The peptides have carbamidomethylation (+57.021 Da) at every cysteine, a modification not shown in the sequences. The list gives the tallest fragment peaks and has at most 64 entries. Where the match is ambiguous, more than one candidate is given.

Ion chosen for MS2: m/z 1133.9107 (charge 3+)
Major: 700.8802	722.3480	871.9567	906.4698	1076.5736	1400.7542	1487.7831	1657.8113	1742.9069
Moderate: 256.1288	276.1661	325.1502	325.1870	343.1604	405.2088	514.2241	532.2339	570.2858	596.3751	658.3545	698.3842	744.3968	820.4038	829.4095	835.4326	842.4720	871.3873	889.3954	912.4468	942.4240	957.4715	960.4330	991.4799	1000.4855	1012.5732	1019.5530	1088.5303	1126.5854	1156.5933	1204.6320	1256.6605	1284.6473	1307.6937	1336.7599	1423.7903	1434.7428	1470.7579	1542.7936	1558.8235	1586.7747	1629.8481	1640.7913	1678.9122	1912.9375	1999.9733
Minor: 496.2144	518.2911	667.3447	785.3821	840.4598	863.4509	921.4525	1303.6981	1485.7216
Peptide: SAASGSAGGGSVAKPVSNTAP[+15.9949]AASPVQGIALGM[+15.9949]IETR
Posterior probability: 90%
Other contenders: none close
PTMs: oxidation on P21 and oxidation on M33
Elemental formula: C141H239N43O52S
Precursor mass error: +0.1 ppm
Bonds covered: 22 of 36
Measured neutral mass: 3398.710 Da
Order taken from the database: S1-A7, G8-V12, P15-V16, S17-N18, G32-M33, T36-R37
Fragment matches: int(AP[+15.9949]A) = 256.1288; y2 = 276.1661; int(PVQ) = 325.1870; int(P[+15.9949]AAS) = 343.1604; y3 = 405.2088; b7-H2O = 514.2241; y4 = 518.2911; b7 = 532.2339; int(PVSNTA) = 570.2858; y6-CH4SO = 658.3545; y13++ = 700.8802; y6 = 722.3480; y14++ = 744.3968; b19-NH3++ = 785.3821; b20-H2O++ = 820.4038; b20++ = 829.4095; y7 = 835.4326; y8-CH4SO = 842.4720; y17-NH3++ = 863.4509; b12-H2O = 871.3873; y17++ = 871.9567; b12 = 889.3954; y8 = 906.4698; b22-H2O++ = 912.4468; b22++ = 921.4525; b13-H2O = 942.4240; b13 = 960.4330; b24-H2O++ = 991.4799; b24++ = 1000.4855; y10-CH4SO = 1012.5732; y9 = 1019.5530; y10 = 1076.5736; b14 = 1088.5303; y23++ = 1156.5933; y11 = 1204.6320; a16 = 1256.6605; b16 = 1284.6473; y12 = 1303.6981; y13-CH4SO = 1336.7599; y13 = 1400.7542; y14-CH4SO = 1423.7903; y30++ = 1434.7428; y14-NH3 = 1470.7579; b18 = 1485.7216; y14 = 1487.7831; y15 = 1558.8235; b19 = 1586.7747; y16 = 1629.8481; b20-NH3 = 1640.7913; b20 = 1657.8113; y17-CH4SO = 1678.9122; y17 = 1742.9069; b23 = 1912.9375; b24 = 1999.9733

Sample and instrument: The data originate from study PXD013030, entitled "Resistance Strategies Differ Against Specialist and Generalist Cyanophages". The sample: organism: Synechococcus; treatment: cyanophage infection. The digesting enzyme was trypsin. Note that the data were acquired on Q Exactive with HCD fragmentation.